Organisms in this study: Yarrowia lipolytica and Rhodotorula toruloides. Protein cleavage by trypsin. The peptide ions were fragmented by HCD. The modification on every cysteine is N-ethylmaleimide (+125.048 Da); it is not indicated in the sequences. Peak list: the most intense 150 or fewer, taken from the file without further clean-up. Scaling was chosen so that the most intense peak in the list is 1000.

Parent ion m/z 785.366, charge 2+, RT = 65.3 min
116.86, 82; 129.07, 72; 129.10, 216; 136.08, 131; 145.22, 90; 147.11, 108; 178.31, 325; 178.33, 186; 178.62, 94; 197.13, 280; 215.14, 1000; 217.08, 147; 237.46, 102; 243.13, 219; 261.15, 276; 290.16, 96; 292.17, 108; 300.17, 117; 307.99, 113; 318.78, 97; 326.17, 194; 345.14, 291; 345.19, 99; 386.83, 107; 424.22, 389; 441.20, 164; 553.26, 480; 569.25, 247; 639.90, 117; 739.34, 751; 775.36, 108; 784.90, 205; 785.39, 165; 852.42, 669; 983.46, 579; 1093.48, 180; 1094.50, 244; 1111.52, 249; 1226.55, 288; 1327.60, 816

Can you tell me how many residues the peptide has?
12 residues.

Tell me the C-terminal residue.
The residue is lysine (K).

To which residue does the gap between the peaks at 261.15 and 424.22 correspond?
Observed difference: 163.07. Matching residue: tyrosine (Y). Residue mass: 163.06.

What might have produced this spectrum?
1. EITDQMLWEYNK (99%)

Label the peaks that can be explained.
147.11 = y1 +K; 261.15 = y2 +N; 424.22 = y3 +Y; 553.26 = y4 +E; 739.34 = y5 +W; 852.42 = y6 +L; 983.46 = y7 +M; 1111.52 = y8 +Q; 1226.55 = y9 +D; 1327.60 = y10 +T; 243.13 = b2 +EI; 129.10 = y1-H2O; 1094.50 = y8-NH3; 326.17 = b3-H2O; 441.20 = b4-H2O; 569.25 = b5-H2O; 215.14 = a2; 217.08 = int(TD); 300.17 = int(LW); 345.14 = int(TDQ); 136.08 = Imm-Y

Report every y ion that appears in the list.
y1, y2, y3, y4, y5, y6, y7, y8, y9 and y10.

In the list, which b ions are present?
b2.

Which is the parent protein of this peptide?
Phosphotransferase (Rt10032_c09g3772, A0A511KIM7, Rhodotorula toruloides), residues 39 to 50 (not unique: other genes encoding it, 2).

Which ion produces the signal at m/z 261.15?
For m/z 261.15, the assignment is y2: the last 2 residues (NK), charge 1+.